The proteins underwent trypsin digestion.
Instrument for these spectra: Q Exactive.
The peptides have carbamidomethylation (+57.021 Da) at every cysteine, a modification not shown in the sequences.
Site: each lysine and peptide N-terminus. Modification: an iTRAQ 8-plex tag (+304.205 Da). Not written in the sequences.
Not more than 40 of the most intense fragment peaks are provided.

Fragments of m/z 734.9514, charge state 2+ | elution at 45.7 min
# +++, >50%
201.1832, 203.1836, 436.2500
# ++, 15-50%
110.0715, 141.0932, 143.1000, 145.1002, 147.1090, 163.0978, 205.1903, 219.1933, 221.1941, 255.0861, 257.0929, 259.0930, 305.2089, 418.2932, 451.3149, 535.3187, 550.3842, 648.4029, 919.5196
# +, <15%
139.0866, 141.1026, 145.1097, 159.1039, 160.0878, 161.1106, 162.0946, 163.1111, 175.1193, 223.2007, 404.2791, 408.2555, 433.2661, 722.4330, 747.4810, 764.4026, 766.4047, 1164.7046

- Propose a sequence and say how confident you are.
  MVLVGDVK
Confidence: 0.99

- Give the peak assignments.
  [(451.3149, "y(1)"), (550.3842, "y(2)"), (722.4330, "y(4)"), (436.2500, "b(1)"), (535.3187, "b(2)"), (648.4029, "b(3)"), (919.5196, "b(6)"), (408.2555, "a(1)"), (305.2089, "tag ion")]

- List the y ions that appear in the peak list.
  y1, y2 and y4.

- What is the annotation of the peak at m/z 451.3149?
  For m/z 451.3149, the assignment is y(1): the last residue (K), charge 1+.

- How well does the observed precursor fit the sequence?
  The computed m/z is 734.9545; the error is therefore -4.2 ppm.